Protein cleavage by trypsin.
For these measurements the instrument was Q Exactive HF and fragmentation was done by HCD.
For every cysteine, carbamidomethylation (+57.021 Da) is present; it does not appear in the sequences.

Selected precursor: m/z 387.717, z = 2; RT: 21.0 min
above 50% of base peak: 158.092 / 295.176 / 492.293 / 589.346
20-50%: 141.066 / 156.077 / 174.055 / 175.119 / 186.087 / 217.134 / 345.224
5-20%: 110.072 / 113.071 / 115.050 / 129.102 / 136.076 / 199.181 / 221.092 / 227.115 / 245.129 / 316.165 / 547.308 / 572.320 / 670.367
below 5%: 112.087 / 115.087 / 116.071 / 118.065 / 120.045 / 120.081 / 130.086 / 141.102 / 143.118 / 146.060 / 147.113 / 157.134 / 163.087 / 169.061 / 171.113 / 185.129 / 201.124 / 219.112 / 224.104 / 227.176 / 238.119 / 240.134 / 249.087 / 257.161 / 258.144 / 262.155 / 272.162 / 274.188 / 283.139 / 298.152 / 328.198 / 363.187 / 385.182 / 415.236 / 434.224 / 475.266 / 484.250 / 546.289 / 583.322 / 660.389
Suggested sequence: NAPFAVR
Match probability: 99%
Modifications: none
Calculated mass: 773.4184 Da
Intensity explained: 66%
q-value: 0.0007
Order taken from the database: none
Ion assignments:
y1: 175.119
y2: 274.188
y3: 345.224
y4: 492.293
y5: 589.346
y5^2+: 295.176
y6: 660.389
b2: 186.087
b3: 283.139
y2-NH3: 257.161
y3-NH3: 328.198
y4-NH3: 475.266
y5-NH3: 572.320
b2-NH3: 169.061
a2: 158.092
int. AV-CO: 143.118
int. AV: 171.113
int. PF-CO: 217.134
int. FA: 219.112
int. PF: 245.129
int. APF: 316.165
int. PFAV: 415.236
immonium R-NH3: 112.087
immonium F: 120.081